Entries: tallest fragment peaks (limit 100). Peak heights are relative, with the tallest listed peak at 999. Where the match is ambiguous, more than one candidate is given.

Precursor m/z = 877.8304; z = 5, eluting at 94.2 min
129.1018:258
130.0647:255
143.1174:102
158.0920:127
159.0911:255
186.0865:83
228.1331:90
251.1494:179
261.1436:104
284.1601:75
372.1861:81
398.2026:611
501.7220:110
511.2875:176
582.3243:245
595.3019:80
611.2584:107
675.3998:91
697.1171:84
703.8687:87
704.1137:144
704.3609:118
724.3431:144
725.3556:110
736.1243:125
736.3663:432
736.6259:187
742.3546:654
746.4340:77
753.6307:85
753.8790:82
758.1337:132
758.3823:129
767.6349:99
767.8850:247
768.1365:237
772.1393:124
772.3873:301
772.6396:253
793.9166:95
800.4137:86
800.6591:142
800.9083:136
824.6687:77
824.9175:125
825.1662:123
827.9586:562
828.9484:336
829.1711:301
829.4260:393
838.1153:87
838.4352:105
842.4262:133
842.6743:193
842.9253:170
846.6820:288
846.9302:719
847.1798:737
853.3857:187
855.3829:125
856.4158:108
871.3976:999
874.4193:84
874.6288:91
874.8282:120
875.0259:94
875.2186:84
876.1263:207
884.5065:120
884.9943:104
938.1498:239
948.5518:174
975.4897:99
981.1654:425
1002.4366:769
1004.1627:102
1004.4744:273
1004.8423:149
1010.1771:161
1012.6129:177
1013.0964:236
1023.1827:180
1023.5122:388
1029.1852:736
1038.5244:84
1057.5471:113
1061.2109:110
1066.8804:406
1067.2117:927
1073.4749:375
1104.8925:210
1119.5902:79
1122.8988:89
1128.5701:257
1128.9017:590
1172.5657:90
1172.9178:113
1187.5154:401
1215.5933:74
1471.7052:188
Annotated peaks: 261.14 [y2] | 398.20 [y3] | 511.29 [y4] | 582.32 [y5] | 742.35 [y6] | 871.40 [y7] | 1002.44 [y8] | 501.72 [y8^2+] | 1073.47 [y9] | 1187.52 [y10] | 827.96 [b14^2+] | 884.51 [b15^2+] | 948.55 [b16^2+] | 675.40 [b17^3+] | 876.13 [b22^3+] | 938.15 [b23^3+] | 981.17 [b24^3+] | 1010.18 [b25^3+] | 1029.19 [b26^3+] | 1066.88 [b27^3+] | 1104.89 [b28^3+] | 1128.57 [b29^3+] | 724.34 [y6-H2O] | 853.39 [y7-H2O] | 874.42 [parent-NH3^5+] | 372.19 [int. SGLN] | 159.09 [Imm-W] | 1067.21 [b27^3+ isotope] | 1128.90 [b29^3+ isotope]
Possible peptides:
1) KLQNQRGGRIFLQDIKKPDC(cam)DDWESGLNAMEC(cam)ALHLE	near certain
Modified residues: carbamidomethylation on C20 and carbamidomethylation on C32
Molecular formula: C187H298N56O60S3
Calculated monoisotopic mass: 4384.1151 Da
Error: +0.1 ppm
Backbone bonds with an ion: 18 of 36
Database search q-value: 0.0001
Protein match: Ferritin heavy chain (FTH1, P02794)
Protein positions: 72-108
Organism: Homo sapiens
Observed mass: 4384.116 Da
Order taken from the database: K1-D14, P18-D22, L36-E37

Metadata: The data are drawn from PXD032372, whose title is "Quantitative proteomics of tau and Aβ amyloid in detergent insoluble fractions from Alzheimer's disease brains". Source organism: Homo sapiens. Cleaved with Lys-N. The mass spectrometer used was Orbitrap Eclipse, with HCD as the fragmentation method.